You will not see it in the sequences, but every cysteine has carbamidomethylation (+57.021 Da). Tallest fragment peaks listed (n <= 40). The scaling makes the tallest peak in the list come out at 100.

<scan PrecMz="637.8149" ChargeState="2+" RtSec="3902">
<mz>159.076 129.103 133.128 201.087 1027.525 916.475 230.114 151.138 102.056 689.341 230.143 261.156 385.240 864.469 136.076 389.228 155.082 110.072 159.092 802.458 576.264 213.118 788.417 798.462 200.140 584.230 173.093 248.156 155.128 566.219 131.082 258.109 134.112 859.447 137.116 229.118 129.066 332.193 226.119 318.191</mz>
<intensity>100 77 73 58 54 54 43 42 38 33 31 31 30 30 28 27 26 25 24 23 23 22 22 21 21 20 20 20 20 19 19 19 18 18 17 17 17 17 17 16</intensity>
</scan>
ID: TGAEGAVLDEAKN, probability 99%
PTMs: none | Calculated mass: 1273.6150 Da | Mass error: +0.2 ppm | Precursor neutral mass: 1273.615 Da | Order taken from the database: T1-G2, D9-E10, K12-N13
Fragment annotation:
159.08 → b(2)
916.48 → y(9)
230.11 → b(3)
102.06 → E immonium
689.34 → y(6)
261.16 → y(2)
576.26 → y(5)
788.42 → y(7)
131.08 → a(2)
258.11 → int. GAE
859.45 → y(8)
332.19 → y(3)

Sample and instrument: organism=Homo sapiens. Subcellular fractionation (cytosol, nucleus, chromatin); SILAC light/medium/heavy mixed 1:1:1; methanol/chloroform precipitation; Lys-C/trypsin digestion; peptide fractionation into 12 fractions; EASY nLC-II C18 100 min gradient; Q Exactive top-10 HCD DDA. The sample: material: cultured cells; method: SILAC triplex (light, medium, heavy), Q Exactive HCD DDA; mixed cell types: embryonic stem cells, embryonic stem cell-derived MSC, bone marrow-derived MSC; extract: cytosolic protein fraction; fraction: 1. The experiment used HCD for fragmentation.